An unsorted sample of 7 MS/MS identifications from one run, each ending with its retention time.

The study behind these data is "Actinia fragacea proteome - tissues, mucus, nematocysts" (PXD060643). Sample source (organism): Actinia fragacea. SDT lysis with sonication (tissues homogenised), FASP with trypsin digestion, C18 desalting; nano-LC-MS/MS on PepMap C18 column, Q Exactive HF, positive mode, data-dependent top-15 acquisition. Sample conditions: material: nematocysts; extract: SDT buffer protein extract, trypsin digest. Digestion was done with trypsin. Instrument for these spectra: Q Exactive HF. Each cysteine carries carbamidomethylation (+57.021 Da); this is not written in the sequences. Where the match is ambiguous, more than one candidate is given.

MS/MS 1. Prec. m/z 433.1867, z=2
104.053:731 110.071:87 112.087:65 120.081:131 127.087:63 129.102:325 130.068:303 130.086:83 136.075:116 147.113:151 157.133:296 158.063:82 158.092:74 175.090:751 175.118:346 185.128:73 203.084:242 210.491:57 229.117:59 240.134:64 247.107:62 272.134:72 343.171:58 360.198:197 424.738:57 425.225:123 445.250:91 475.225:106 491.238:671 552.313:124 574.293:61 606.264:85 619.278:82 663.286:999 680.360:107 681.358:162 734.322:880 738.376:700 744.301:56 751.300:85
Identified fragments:
175.118 y1 +R
360.198 y3 +AN
491.238 y4 +M
606.264 y5 +D
663.286 y6 +G
734.322 y7 +A
203.084 b2 +MA
158.092 y1-NH3
272.134 y2-NH3
343.171 y3-NH3
175.090 a2
104.053 M immonium
112.087 R-NH3 immonium
Candidate sequences:
  MAGDMANR, probability 0.99
Eluted at 12.1 min

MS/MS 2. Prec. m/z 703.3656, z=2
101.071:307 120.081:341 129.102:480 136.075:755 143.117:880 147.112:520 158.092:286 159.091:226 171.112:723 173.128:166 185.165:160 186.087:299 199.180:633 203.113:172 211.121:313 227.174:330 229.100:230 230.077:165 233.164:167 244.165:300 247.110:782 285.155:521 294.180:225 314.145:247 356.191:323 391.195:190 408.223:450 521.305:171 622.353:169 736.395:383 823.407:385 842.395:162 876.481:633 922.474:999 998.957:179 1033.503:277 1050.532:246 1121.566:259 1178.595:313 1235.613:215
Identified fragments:
147.112 y1 +K
294.180 y2 +F
408.223 y3 +N
521.305 y4 +L
622.353 y5 +T
736.395 y6 +N
922.474 y7 +W
1050.532 y8 +Q
1121.566 y9 +A
1235.613 y10 +N
171.112 b2 +AV
285.155 b3 +N
356.191 b4 +A
129.102 y1-H2O
391.195 y3-NH3
1033.503 y8-NH3
143.117 a2
158.092 int NA-CO
186.087 int NA
314.145 int NAQ
101.071 Q immonium
120.081 F immonium
159.091 W immonium
Candidate sequences:
  AVNAQWNTLNFK, probability 0.99
Eluted at 52.4 min

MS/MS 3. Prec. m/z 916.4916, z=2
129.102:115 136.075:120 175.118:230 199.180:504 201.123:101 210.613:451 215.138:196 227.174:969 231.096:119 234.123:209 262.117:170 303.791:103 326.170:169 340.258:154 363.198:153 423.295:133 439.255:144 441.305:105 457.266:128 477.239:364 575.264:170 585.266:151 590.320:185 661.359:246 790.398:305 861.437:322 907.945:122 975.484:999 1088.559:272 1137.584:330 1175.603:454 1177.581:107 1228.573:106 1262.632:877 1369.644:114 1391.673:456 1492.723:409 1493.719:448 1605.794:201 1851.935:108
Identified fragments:
175.118 y1 +R
363.198 y3 +TS
477.239 y4 +N
590.320 y5 +I
661.359 y6 +A
790.398 y7 +E
861.437 y8 +A
975.484 y9 +N
1088.559 y10 +I
1175.603 y11 +S
1262.632 y12 +S
1391.673 y13 +E
1492.723 y14 +T
1605.794 y15 +L
227.174 b2 +IL
340.258 b3 +L
441.305 b4 +T
423.295 b4-H2O
199.180 a2
201.123 int SI
215.138 int LT
231.096 int TE
457.266 int LLTE
1493.719 y14 M+1
Candidate sequences:
  ILLTESSINAEAINTSR, probability 0.99
Eluted at 55.2 min

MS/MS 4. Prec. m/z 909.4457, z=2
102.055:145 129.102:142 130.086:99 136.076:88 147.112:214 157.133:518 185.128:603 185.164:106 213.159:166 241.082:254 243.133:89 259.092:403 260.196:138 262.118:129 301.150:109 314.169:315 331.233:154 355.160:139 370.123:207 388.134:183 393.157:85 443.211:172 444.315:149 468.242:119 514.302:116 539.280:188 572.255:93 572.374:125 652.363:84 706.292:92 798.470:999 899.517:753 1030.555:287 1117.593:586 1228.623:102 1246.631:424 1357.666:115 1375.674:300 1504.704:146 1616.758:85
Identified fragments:
147.112 y1 +K
260.196 y2 +I
331.233 y3 +A
444.315 y4 +L
572.374 y5 +Q
798.470 y7 +PE
899.517 y8 +T
1030.555 y9 +M
1117.593 y10 +S
1246.631 y11 +E
1375.674 y12 +E
1504.704 y13 +E
185.128 b2 +AL
314.169 b3 +E
443.211 b4 +E
572.255 b5 +E
129.102 y1-H2O
130.086 y1-NH3
1228.623 y11-H2O
1357.666 y12-H2O
157.133 a2
241.082 int EE-H2O
243.133 int LE
259.092 int EE
355.160 int PEQ
370.123 int EEE-H2O
388.134 int EEE
468.242 int PEQL
539.280 int PEQLA
652.363 int PEQLAI
102.055 E immonium
Candidate sequences:
  ALEEEESMTPEQLAIK, probability 0.99
Eluted at 53.0 min

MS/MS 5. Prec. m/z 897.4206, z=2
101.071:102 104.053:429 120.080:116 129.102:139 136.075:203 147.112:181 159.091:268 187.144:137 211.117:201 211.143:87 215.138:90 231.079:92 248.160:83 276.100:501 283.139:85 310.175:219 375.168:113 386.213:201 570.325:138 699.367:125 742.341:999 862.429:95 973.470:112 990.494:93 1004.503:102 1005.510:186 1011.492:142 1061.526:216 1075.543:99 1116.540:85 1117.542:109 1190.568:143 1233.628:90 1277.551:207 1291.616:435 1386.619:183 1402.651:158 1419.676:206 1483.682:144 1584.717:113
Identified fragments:
147.112 y1 +K
310.175 y2 +Y
570.325 y4 +FI
699.367 y5 +E
862.429 y6 +Y
990.494 y7 +Q
1061.526 y8 +A
1190.568 y9 +E
1291.616 y10 +T
1419.676 y11 +Q
276.100 b3 +SGM
375.168 b4 +V
129.102 y1-H2O
973.470 y7-NH3
1402.651 y11-NH3
101.071 Q immonium
104.053 M immonium
120.080 F immonium
136.075 Y immonium
Candidate sequences:
  SGMVQTEAQYEFIYK, probability 0.99
Eluted at 56.7 min

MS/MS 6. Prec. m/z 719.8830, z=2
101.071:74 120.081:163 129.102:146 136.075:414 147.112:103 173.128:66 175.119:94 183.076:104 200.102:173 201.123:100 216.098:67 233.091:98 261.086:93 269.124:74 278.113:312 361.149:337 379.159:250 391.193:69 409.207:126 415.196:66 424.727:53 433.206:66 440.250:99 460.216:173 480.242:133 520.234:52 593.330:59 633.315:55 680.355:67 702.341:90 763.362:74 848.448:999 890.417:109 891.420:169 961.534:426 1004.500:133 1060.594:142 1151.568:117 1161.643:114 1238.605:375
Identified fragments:
147.112 y1 +K
409.207 y3 +FD
480.242 y4 +A
593.330 y5 +L
680.355 y6 +S
848.448 y8 +PA
424.727 y8++
961.534 y9 +L
1060.594 y10 +V
1161.643 y11 +T
278.113 b2 +YN
379.159 b3 +T
129.102 y1-H2O
391.193 y3-H2O
261.086 b2-NH3
361.149 b3-H2O
460.216 b4-H2O
173.128 int TV-CO
201.123 int TV
216.098 int NT
440.250 int PASLA
120.081 F immonium
136.075 Y immonium
Candidate sequences:
  YNTVLPASLAFDK, probability 0.99
Eluted at 61.9 min

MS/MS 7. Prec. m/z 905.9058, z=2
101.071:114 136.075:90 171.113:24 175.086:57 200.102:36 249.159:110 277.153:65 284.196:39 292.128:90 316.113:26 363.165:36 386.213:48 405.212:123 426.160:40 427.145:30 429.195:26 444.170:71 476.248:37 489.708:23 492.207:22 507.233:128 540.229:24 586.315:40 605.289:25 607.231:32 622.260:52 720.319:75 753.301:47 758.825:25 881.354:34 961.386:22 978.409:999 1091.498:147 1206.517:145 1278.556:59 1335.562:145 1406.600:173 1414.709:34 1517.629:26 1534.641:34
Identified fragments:
507.233 y5
622.260 y6 +D
753.301 y7 +M
881.354 y8 +Q
978.409 y9 +P
489.708 y9++
1091.498 y10 +I
1206.517 y11 +D
1335.562 y12 +E
1406.600 y13 +A
277.153 b2 +IY
405.212 b3 +Q
476.248 b4 +A
605.289 b5 +E
720.319 b6 +D
961.386 y9-NH3
1517.629 y14-NH3
758.825 y14-H2O++
249.159 a2
200.102 int QA
292.128 int YQ
316.113 int AED
363.165 int YQA
429.195 int AEDI
444.170 int QAED
492.207 int YQAE
101.071 Q immonium
136.075 Y immonium
Candidate sequences:
  IYQAEDIPQMDSGMGR, probability 0.99
Eluted at 50.1 min